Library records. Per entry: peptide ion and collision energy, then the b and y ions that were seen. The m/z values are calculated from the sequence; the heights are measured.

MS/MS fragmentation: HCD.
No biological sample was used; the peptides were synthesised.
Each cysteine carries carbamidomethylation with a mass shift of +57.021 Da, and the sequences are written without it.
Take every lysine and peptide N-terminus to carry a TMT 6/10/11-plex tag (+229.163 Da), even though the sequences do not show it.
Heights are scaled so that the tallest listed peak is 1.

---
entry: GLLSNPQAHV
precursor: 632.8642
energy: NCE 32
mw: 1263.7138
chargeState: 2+
masses: [255.15, 326.18, 400.28, 513.36, 551.29, 574.32, 600.39, 714.43, 939.55, 1010.58]
heights: [0.180, 0.050, 0.020, 0.040, 0.030, 0.080, 1.000, 0.160, 0.070, 0.130]
ann: ["y2", "y3", "b2", "b3", "y5", "b9(2+)", "b4", "b5", "b7", "b8"]

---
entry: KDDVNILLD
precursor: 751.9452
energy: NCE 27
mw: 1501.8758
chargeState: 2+
masses: [247.13, 458.78, 515.80, 572.34, 628.88, 685.43, 702.46, 817.48, 1030.59, 1143.68, 1256.76]
heights: [0.040, 0.020, 0.170, 0.550, 1.000, 0.580, 0.010, 0.020, 0.020, 0.020, 0.020]
ann: ["y2", "b4(2+)", "b5(2+)", "b6(2+)", "b7(2+)", "b8(2+)", "b2", "b3", "b5", "b6", "b7"]

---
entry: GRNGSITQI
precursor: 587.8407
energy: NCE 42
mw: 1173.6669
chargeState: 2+
masses: [132.10, 260.16, 351.20, 361.21, 407.74, 443.29, 458.26, 522.29, 701.39, 814.47, 915.52]
heights: [0.385, 0.179, 1.000, 0.154, 0.461, 0.256, 0.641, 0.615, 0.487, 0.410, 0.410]
ann: ["y1", "y2", "b5(2+)", "y3", "b6(2+)", "b2", "b7(2+)", "b8(2+)", "b5", "b6", "b7"]

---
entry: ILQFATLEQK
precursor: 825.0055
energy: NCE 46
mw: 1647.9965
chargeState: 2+
masses: [343.25, 376.28, 456.34, 504.33, 584.40, 633.38, 731.47, 746.46, 802.50, 847.51, 903.55, 918.55, 1016.63, 1065.61, 1145.68]
heights: [1.000, 0.270, 0.550, 0.210, 0.540, 0.130, 0.220, 0.060, 0.140, 0.060, 0.080, 0.050, 0.010, 0.030, 0.010]
ann: ["b1", "y1", "b2", "y2", "b3", "y3", "b4", "y4", "b5", "y5", "b6", "y6", "b7", "y7", "b8"]

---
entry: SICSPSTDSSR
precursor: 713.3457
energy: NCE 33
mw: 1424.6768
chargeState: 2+
masses: [175.12, 262.15, 317.20, 349.18, 430.29, 464.21, 590.32, 677.35, 749.34, 836.37, 861.43, 962.48, 996.41, 1077.51, 1109.49, 1164.54, 1251.57]
heights: [0.190, 0.030, 0.250, 1.000, 0.210, 0.040, 0.210, 0.350, 0.170, 0.100, 0.070, 0.050, 0.170, 0.480, 0.120, 0.040, 0.070]
ann: ["y1", "y2", "b1", "y3", "b2", "y4", "b3", "b4", "y7", "y8", "b6", "b7", "y9", "b8", "y10", "b9", "b10"]

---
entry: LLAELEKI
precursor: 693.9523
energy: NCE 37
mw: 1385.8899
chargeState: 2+
masses: [343.25, 456.34, 489.36, 527.38, 618.40, 628.40, 656.42, 731.49, 769.50, 860.53, 898.54, 931.57, 1044.65]
heights: [1.000, 0.610, 0.470, 0.350, 0.300, 0.370, 0.550, 0.290, 0.190, 0.310, 0.280, 0.530, 0.460]
ann: ["b1", "b2", "y2", "b3", "y3", "b7(2+)", "b4", "y4", "b5", "y5", "b6", "y6", "y7"]

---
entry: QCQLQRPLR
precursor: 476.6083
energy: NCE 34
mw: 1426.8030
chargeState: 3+
masses: [175.12, 193.13, 271.18, 288.20, 335.21, 358.23, 385.26, 391.75, 455.78, 518.26, 522.28, 535.80, 570.81, 627.35, 646.32, 759.40, 887.46]
heights: [1.000, 0.090, 0.070, 0.040, 0.030, 0.380, 0.720, 0.050, 0.080, 0.470, 0.410, 0.280, 0.100, 0.770, 0.650, 0.190, 0.040]
ann: ["y1", "y3(2+)", "y4(2+)", "y2", "y5(2+)", "b1", "y3", "y6(2+)", "y7(2+)", "b2", "b6(2+)", "y8(2+)", "b7(2+)", "b8(2+)", "b3", "b4", "b5"]

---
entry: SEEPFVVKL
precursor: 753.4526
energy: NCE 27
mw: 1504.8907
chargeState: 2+
masses: [317.20, 446.24, 466.31, 489.36, 575.29, 588.43, 672.34, 687.50, 687.91, 819.41, 834.57, 918.48, 931.62, 1017.55, 1060.66, 1189.70]
heights: [0.220, 0.480, 0.010, 0.410, 1.000, 0.260, 0.030, 0.070, 0.990, 0.080, 0.020, 0.140, 0.460, 0.100, 0.110, 0.040]
ann: ["b1", "b2", "y6(2+)", "y2", "b3", "y3", "b4", "y4", "b8(2+)", "b5", "y5", "b6", "y6", "b7", "y7", "y8"]